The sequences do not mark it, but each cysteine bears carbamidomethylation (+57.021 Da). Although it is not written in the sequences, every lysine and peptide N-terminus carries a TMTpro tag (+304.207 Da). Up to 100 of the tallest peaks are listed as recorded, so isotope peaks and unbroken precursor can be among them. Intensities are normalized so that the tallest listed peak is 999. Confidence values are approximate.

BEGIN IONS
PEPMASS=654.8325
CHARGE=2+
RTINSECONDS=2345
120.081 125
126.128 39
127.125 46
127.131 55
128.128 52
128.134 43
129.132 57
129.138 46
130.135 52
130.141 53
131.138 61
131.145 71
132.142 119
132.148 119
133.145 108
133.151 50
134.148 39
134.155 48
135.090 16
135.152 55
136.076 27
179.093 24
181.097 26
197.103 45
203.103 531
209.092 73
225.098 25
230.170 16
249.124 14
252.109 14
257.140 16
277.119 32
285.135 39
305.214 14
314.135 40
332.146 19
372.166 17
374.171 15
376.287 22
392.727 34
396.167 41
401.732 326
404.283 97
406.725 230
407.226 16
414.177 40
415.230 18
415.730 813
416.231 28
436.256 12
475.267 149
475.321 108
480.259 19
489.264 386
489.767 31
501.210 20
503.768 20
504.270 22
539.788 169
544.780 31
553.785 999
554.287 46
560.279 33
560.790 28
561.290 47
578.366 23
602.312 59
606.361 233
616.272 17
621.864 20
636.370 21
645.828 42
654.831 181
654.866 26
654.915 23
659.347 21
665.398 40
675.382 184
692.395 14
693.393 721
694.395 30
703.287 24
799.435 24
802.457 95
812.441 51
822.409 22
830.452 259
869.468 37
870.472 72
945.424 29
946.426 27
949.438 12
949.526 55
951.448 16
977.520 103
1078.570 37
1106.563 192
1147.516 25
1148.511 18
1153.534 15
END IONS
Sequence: VAMSHFEPS
Est. probability: 0.99
PTMs: only the fixed ones | Molecular formula: C52[13C]7H90N12[15N]2O17S | Mass error: -0.0 ppm | Explained intensity: 83% | Bonds covered: 8 of 8 | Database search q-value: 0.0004 | Species: Mus musculus | Neutral mass: 1307.650 Da
Explained peaks: b7++ (553.785), b5++ (415.730), b4 (693.393), y2 (203.103), b6++ (489.264), b5 (830.452), b3 (606.361), b5-H2O++ (406.725), b7 (1106.563), b4-H2O (675.382), precursor++ (654.831), immonium F (120.081), reporter (132.148), reporter (132.142), reporter (133.145), b2 (475.321), b6 (977.520), b1 (404.283), a5 (802.457), reporter (131.145), reporter (131.138), b8++ (602.312), reporter (129.132), reporter (127.131), a6 (949.526), reporter (135.152), reporter (130.141), reporter (128.128), reporter (130.135), b5-H2O (812.441), reporter (133.151), reporter (134.155), reporter (127.125), b7++ isotope (554.287), reporter (129.138), int(SH-CO) (197.103), reporter (128.134), precursor-H2O++ (645.828), int(HFE-H2O) (396.167), int(HFE) (414.177), a4 (665.398), y3-H2O (314.135), reporter (126.128), reporter (134.148), int(HF) (285.135), a7 (1078.570), int(FE) (277.119), b6++ isotope (489.767), b7-H2O++ (544.780), b4 isotope (694.395), b5++ isotope (416.231), int(SH) (225.098), a3 (578.366), a1 (376.287), int(SHFE) (501.210), y3 (332.146), b6-H2O++ (480.259), int(SHF) (372.166), y5 (616.272), int(HF-CO) (257.140), b5-H2O++ isotope (407.226), int(FEP) (374.171), intact tag (305.214), int(FE-CO) (249.124)

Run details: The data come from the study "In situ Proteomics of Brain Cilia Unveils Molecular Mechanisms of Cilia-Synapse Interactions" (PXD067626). The sample was taken from Mus musculus. Sample details: extract: streptavidin-enriched biotinylated proteins; fraction: fraction 6. Enzyme: trypsin. Ion dissociation was performed by HCD.